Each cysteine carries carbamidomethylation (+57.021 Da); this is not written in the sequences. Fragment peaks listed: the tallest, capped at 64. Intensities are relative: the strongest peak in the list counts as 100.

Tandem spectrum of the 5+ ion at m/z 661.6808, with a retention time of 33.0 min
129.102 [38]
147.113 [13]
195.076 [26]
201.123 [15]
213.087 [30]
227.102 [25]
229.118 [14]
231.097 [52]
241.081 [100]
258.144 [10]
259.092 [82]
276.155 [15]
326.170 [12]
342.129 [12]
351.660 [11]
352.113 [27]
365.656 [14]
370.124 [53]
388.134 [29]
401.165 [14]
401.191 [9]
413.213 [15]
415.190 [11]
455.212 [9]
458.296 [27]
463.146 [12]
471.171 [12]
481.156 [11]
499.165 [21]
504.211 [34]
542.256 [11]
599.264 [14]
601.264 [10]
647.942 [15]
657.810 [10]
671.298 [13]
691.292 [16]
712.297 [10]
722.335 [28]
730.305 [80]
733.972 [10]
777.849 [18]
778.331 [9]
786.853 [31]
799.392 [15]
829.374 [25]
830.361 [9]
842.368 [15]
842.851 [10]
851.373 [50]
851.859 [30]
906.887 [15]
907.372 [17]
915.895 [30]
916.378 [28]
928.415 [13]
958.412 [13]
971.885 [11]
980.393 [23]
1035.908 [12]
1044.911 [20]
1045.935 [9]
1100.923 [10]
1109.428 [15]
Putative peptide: MKDEPEVEEEEEEEEEEEKEKEEHEK - confident, 99%
Precursor mass error: +1.7 ppm; Explained intensity: 47%; Bond coverage: 16 of 25; Protein: Kanadaptin (SLC4A1AP, Q9BWU0); Organism: Homo sapiens; Residues whose order the peaks leave open: M1-E4, E17-E20
Peak assignments:
129.102 [38] [y1-H2O]
147.113 [13] [y1]
195.076 [26] [unassigned]
201.123 [15] [unassigned]
213.087 [30] [unassigned]
227.102 [25] [unassigned]
229.118 [14] [unassigned]
231.097 [52] [unassigned]
241.081 [100] [unassigned]
258.144 [10] [y2-H2O]
259.092 [82] [unassigned]
276.155 [15] [y2]
326.170 [12] [internal PEV]
342.129 [12] [internal DEP]
351.660 [11] [unassigned]
352.113 [27] [unassigned]
365.656 [14] [b6 2+]
370.124 [53] [internal EEE-H2O]
388.134 [29] [internal EEE]
401.165 [14] [unassigned]
401.191 [9] [unassigned]
413.213 [15] [y3]
415.190 [11] [b7 2+]
455.212 [9] [internal EPEV]
458.296 [27] [unassigned]
463.146 [12] [unassigned]
471.171 [12] [internal DEPE]
481.156 [11] [unassigned]
499.165 [21] [unassigned]
504.211 [34] [b4]
542.256 [11] [y4]
599.264 [14] [unassigned]
601.264 [10] [b5]
647.942 [15] [unassigned]
657.810 [10] [y10 2+]
671.298 [13] [y5]
691.292 [16] [unassigned]
712.297 [10] [b6-H2O]
722.335 [28] [y11 2+]
730.305 [80] [b6]
733.972 [10] [unassigned]
777.849 [18] [y12-H2O 2+]
778.331 [9] [unassigned]
786.853 [31] [y12 2+]
799.392 [15] [y6]
829.374 [25] [b7]
830.361 [9] [unassigned]
842.368 [15] [y13-H2O 2+]
842.851 [10] [unassigned]
851.373 [50] [y13 2+]
851.859 [30] [unassigned]
906.887 [15] [y14-H2O 2+]
907.372 [17] [unassigned]
915.895 [30] [y14 2+]
916.378 [28] [unassigned]
928.415 [13] [unassigned]
958.412 [13] [b8]
971.885 [11] [unassigned]
980.393 [23] [unassigned]
1035.908 [12] [unassigned]
1044.911 [20] [unassigned]
1045.935 [9] [unassigned]
1100.923 [10] [unassigned]
1109.428 [15] [unassigned]

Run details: Species of origin: Homo sapiens. The sample: clinical group: histologically normal; time: adult; material: CD8+ T cells; extract: basic reversed-phase peptide fractionation; method: basic reversed-phase fractionation, LTQ Orbitrap Elite; fraction: 10. Proteolytic enzyme: trypsin. These are HCD spectra.